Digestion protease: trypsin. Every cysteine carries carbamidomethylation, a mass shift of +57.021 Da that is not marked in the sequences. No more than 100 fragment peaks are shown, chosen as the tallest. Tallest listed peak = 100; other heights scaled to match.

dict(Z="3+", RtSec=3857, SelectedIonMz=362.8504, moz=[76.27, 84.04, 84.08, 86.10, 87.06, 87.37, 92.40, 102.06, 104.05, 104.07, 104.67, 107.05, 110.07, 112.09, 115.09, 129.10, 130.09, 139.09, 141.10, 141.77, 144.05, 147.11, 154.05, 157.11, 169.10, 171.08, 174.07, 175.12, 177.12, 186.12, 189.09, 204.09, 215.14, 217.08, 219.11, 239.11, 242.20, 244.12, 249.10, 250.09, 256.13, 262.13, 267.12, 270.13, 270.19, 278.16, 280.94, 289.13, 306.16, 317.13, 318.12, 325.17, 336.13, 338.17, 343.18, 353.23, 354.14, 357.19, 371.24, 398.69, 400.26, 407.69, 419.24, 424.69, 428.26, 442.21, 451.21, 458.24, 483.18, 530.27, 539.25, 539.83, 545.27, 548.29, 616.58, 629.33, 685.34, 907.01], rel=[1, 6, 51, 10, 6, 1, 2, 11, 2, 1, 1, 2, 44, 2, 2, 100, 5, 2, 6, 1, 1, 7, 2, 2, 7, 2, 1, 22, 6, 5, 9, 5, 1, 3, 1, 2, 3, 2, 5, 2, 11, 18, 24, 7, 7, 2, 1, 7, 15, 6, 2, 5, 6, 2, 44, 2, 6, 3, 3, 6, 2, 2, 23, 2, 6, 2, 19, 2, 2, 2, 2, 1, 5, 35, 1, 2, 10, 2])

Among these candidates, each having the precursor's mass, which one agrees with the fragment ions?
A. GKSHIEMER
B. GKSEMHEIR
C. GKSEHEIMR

Candidate C, GKSEHEIMR. Per candidate, the matched b and y ions number 4 for A, 6 for B and 11 for C.

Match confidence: 99%
Explained peaks: 175.12 [y1] | 306.16 [y2] | 419.24 [y3] | 548.29 [y4] | 685.34 [y5] | 343.18 [y5++] | 407.69 [y6++] | 451.21 [y7++] | 186.12 [b2] | 539.25 [b5] | 270.13 [b5++] | 157.11 [y1-H2O] | 289.13 [y2-NH3] | 530.27 [y4-H2O] | 398.69 [y6-H2O++] | 442.21 [y7-H2O++] | 169.10 [b2-NH3] | 189.09 [int(SE-CO)] | 217.08 [int(SE)] | 336.13 [int(SEH-H2O)] | 354.14 [int(SEH)] | 483.18 [int(SEHE)] | 84.04 [Imm-E-H2O] | 84.08 [Imm-K-NH3] | 86.10 [Imm-L/I] | 102.06 [Imm-E] | 104.05 [Imm-M] | 110.07 [Imm-H] | 112.09 [Imm-R-NH3]